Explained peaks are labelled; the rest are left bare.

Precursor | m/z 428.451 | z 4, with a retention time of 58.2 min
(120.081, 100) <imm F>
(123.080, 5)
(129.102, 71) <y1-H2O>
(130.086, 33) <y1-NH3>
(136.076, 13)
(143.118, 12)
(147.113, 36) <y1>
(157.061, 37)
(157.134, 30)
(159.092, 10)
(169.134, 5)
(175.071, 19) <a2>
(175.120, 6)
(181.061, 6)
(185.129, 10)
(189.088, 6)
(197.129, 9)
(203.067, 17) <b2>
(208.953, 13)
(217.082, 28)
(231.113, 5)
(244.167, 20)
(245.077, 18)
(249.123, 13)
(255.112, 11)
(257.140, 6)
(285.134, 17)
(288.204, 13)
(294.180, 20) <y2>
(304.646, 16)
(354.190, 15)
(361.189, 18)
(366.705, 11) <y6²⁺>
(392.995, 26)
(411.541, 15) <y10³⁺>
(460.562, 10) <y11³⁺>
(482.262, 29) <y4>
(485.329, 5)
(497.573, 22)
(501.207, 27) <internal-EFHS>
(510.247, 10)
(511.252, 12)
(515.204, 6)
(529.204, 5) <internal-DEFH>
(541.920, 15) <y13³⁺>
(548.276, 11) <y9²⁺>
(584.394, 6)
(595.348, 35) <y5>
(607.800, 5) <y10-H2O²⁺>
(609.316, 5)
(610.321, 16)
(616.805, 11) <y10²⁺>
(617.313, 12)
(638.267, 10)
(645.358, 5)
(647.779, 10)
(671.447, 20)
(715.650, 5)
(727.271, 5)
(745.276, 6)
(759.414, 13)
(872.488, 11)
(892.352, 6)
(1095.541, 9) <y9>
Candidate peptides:
1) SDEFHSEFHLSTFK, probability 99%
Chemical formula: C78H107N19O25 | Calculated monoisotopic mass: 1709.7686 Da | Explained intensity: 46% | Source protein: Collagen alpha-5(VI) chain (COL6A5, A8TX70) | Residues: 75-88 | Taxon: Homo sapiens | Neutral mass: 1709.775 Da | Order not fixed by the main ion series: S6-F8, S11-T12

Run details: Organism(s): Homo sapiens. Tandem mass spectra were obtained by HCD.